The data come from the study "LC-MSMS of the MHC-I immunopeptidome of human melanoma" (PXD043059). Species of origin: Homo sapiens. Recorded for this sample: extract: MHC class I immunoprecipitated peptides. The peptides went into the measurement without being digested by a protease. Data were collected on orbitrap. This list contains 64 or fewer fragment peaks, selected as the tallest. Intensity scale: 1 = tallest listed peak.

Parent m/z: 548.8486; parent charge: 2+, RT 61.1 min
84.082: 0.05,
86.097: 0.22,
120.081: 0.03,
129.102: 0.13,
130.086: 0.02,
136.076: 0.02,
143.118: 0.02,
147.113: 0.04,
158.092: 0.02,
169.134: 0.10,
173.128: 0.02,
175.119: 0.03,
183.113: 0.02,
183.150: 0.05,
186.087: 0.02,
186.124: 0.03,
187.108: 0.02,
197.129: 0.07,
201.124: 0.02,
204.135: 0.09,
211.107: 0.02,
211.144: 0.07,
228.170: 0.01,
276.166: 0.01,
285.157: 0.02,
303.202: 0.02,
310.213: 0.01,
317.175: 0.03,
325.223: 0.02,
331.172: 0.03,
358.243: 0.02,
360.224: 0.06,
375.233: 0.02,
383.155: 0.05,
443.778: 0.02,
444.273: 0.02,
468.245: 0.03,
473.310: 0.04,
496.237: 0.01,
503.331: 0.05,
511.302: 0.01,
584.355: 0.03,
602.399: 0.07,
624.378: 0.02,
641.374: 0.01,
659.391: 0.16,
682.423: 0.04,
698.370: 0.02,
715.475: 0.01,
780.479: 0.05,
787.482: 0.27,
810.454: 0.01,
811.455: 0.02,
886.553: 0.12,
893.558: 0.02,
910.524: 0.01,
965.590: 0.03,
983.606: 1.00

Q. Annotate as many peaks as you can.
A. 84.082 (K-NH3 immonium); 86.097 (L/I immonium); 129.102 (y1-H2O); 130.086 (y1-NH3); 147.113 (y1); 169.134 (int. PV-CO); 183.150 (a2); 186.124 (y2-H2O); 187.108 (y2-NH3); 197.129 (int. PV); 204.135 (y2); 211.144 (b2); 228.170 (int. VK); 303.202 (y3); 310.213 (b3); 325.223 (int. PVK); 360.224 (y4); 443.778 (y8++); 473.310 (y5); 511.302 (int. PVKW); 659.391 (y6); 787.482 (y7); 886.553 (y8); 893.558 (b8); 983.606 (y9)

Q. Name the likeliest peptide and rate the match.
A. IPVKWIGVGK
Match probability: 0.99
Lower-ranked matches: none

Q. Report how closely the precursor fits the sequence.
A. Expected m/z 548.8475; deviation +2.0 ppm.

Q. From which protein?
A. Adenylosuccinate synthetase isozyme 2 (ADSS2, P30520), residues 438 to 447.